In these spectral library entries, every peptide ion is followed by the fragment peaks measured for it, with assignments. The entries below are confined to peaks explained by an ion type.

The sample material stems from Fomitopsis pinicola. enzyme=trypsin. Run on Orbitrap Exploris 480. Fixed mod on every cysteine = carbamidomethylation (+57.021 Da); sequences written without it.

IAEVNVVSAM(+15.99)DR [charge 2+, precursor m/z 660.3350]
(157.134 43) "a2"
(175.119 26) "y1"
(185.128 100) "b2"
(300.155 15) "internal-AEV"
(314.171 72) "b3"
(531.251 27) "y5-64"
(595.257 53) "y5"
(630.321 43) "y6-64"
(694.316 93) "y6"
(793.395 33) "y7"
(843.434 67) "y8-64"
(907.437 69) "y8"
Certainty: 0.99

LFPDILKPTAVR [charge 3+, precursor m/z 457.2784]
(120.081 100) "imm(F)"
(175.119 16) "y1"
(233.165 49) "a2"
(326.172 46) "internal-PDI"
(506.814 17) "y9(2+)"
(543.324 83) "y5"
(555.342 31) "y10(2+)"
(671.425 31) "y6"
(784.511 22) "y7"
Certainty: 0.99

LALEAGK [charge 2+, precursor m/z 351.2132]
(129.102 50) "y1-18"
(130.087 15) "y1-17"
(147.112 33) "y1"
(157.133 100) "a2"
(185.129 54) "b2"
(186.123 10) "y2-18"
(204.135 46) "y2"
(275.172 80) "y3"
(314.170 15) "internal-ALE"
(386.205 13) "y4-18"
(404.217 33) "y4"
(517.300 72) "y5"
(588.338 92) "y6"
Certainty: 0.99

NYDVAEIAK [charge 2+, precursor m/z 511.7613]
(129.102 52) "y1-18"
(130.087 14) "y1-17"
(136.075 100) "imm(Y)"
(143.118 10) "internal-VA-28"
(147.113 18) "y1"
(171.113 9) "internal-VA"
(187.109 7) "internal-DV-28"
(200.140 8) "y2-18"
(201.088 16) "internal-AE"
(215.102 8) "internal-DV"
(218.150 26) "y2"
(250.118 86) "a2"
(261.089 8) "b2-17"
(278.115 17) "b2"
(286.140 11) "internal-DVA"
(314.170 8) "internal-AEI"
(331.234 16) "y3"
(415.183 25) "internal-DVAE"
(460.279 10) "y4"
(531.315 41) "y5"
(630.382 31) "y6"
(745.409 59) "y7"
Certainty: 0.99